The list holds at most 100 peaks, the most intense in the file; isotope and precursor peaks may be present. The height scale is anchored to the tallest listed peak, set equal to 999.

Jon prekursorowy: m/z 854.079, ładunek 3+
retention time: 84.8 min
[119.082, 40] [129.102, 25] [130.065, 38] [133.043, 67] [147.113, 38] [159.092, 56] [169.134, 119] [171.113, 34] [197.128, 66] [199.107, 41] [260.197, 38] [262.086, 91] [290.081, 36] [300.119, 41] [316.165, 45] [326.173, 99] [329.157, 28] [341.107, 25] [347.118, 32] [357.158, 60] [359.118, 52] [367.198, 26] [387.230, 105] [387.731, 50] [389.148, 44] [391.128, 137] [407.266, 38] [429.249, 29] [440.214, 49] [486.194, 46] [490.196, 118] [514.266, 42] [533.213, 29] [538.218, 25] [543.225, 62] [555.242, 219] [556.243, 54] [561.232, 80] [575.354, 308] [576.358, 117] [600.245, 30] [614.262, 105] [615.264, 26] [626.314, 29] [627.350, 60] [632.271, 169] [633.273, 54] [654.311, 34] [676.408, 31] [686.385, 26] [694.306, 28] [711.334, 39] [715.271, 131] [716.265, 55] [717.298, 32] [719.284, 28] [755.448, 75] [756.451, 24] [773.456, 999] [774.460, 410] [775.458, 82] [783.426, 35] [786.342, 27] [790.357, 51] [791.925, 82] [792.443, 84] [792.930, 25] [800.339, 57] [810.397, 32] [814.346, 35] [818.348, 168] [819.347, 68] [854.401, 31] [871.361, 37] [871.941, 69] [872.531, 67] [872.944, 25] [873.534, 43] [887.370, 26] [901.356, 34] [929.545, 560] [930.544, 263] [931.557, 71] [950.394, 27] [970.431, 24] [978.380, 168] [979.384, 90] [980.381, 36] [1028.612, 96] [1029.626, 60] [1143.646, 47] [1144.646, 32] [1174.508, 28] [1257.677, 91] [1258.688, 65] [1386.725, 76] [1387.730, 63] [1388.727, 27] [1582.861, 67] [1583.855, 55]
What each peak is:
y(1): 147.113
y(2): 260.197
y(3): 407.266
y(5): 575.354
y(6): 676.408
y(7): 773.456
y(7)^2: 387.230
y(8): 872.531
y(9): 929.545
y(10): 1028.612
y(11): 1143.646
y(12): 1257.677
y(13): 1386.725
y(15): 1582.861
y(15)^2: 791.925
y(16)^2: 871.941
b(2): 262.086
b(3): 391.128
b(4): 490.196
b(5): 561.232
b(6): 632.271
b(7): 818.348
b(8): 978.380
b(10): 1174.508
y(1)-H2O: 129.102
y(7)-H2O: 755.448
b(5)-H2O: 543.225
b(6)-H2O: 614.262
b(7)-H2O: 800.339
a(7): 790.357
internal-PV-CO: 169.134
internal-VA: 171.113
internal-PV: 197.128
internal-PT: 199.107
internal-C[+57.0215]E: 290.081
internal-PAF: 316.165
internal-PVE: 326.173
internal-END-H2O: 341.107
internal-WC[+57.0215]: 347.118
internal-C[+57.0215]PV: 357.158
internal-END: 359.118
internal-PTPA: 367.198
internal-C[+57.0215]EV: 389.148
internal-PAFL: 429.249
internal-PVEN: 440.214
internal-PTPAF: 514.266
internal-PVEND: 555.242
internal-PTPAFL: 627.350
internal-PVENDV: 654.311
imm C(cam): 133.043
imm W: 159.092
y(7)^2 13C: 387.731
internal-PVEND 13C: 556.243
y(5) 13C: 576.358
b(6)-H2O 13C: 615.264
b(6) 13C: 633.273
y(7)-H2O 13C: 756.451
y(7) 13C: 774.460
y(7) 13C2: 775.458
b(7) 13C: 819.347
y(8) 13C: 873.534
y(9) 13C: 930.544
b(8) 13C: 979.384
b(8) 13C2: 980.381
y(11) 13C: 1144.646
y(12) 13C: 1258.688
y(13) 13C: 1387.730
y(13) 13C2: 1388.727
y(15) 13C: 1583.855
Interpretation: TC[+57.0215]EVAAWC[+57.0215]PVENDVGVPTPAFLK [99%]
PTMs: carbamidomethylation on C2 and carbamidomethylation on C8 | Formula: C114H174N28O35S2 | Cleavages seen: 19 of 22 | Protein: P2X purinoceptor 4 (P2rx4, P51577) | Organism: Rattus norvegicus | Observed mass: 2559.215 Da | Residues whose order the peaks leave open: T1-C2, P9-V10, P19-A20

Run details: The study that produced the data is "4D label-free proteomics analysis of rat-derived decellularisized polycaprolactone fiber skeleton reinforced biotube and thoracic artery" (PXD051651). The analysed material came from Rattus norvegicus. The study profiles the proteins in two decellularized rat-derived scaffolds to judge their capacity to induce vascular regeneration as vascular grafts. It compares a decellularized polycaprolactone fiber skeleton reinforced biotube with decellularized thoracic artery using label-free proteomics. Conditions of this sample: material: decellularized polycaprolactone fiber reinforced biotube. Enzymatic digestion was performed using trypsin. Instrument: Orbitrap Fusion; fragmentation: HCD.